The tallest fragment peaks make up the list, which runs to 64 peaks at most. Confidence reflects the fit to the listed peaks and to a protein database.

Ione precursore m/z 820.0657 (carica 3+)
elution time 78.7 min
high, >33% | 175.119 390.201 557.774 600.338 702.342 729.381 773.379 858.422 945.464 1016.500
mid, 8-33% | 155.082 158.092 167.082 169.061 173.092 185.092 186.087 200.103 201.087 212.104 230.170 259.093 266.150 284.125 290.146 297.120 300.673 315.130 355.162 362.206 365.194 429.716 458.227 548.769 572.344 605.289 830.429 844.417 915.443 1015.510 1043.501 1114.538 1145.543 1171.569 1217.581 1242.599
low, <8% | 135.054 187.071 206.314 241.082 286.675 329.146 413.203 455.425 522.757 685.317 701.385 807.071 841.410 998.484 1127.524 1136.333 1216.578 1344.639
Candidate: (+229.16)-C(+57.02)PLEEGQAGAAEATAAPSVEDR
Confidence: near certain
Other contenders: none in contention
PTMs: a TMT 6/10/11-plex tag on the N-terminus and carbamidomethylation on C1; Chemical formula: C98[13C]4H165N28[15N]O39S; Calculated monoisotopic mass: 2457.1645 Da; Intensity explained: 83%; Bond coverage: 18 of 21; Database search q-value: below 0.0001; Source protein: G-protein-signaling modulator 1 (Gpsm1, Q6IR34); Protein positions: 513-534; Organism: Mus musculus; Precursor neutral mass: 2457.175 Da
Labelled peaks:
  175.119 y1
  290.146 y2
  605.289 y5
  702.342 y6
  773.379 y7
  844.417 y8
  945.464 y9
  1016.500 y10
  1145.543 y11
  1216.578 y12
  1344.639 y14
  390.201 b1
  600.338 b3
  729.381 b4
  858.422 b5
  915.443 b6
  1043.501 b7
  1114.538 b8
  1171.569 b9
  1242.599 b10
  158.092 y1-NH3
  685.317 y6-NH3
  998.484 y10-H2O
  1127.524 y11-H2O
  362.206 a1
  572.344 a3
  701.385 a4
  830.429 a5
  1015.510 a7
  155.082 AT-H2O internal
  167.082 PS-H2O internal
  169.061 EG-H2O internal
  173.092 AT internal
  185.092 PS internal
  186.087 GQ internal
  187.071 EG internal
  200.103 QA internal
  201.087 AE internal
  241.082 EE-H2O internal
  259.093 EE internal
  297.120 EGQ-H2O internal
  315.130 EGQ internal
  329.146 GAAE internal
  413.203 PSVE internal
  230.170 intact tag
  1217.581 y12 13C

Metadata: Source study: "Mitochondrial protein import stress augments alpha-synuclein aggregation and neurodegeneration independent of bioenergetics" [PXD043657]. The sample derives from Mus musculus. Sample conditions: material: spinal cord, Triton X-100 insoluble fraction; extract: 0.5% Triton X-100 insoluble fraction. The protease here was trypsin. Analysis was carried out on Orbitrap Fusion Lumos.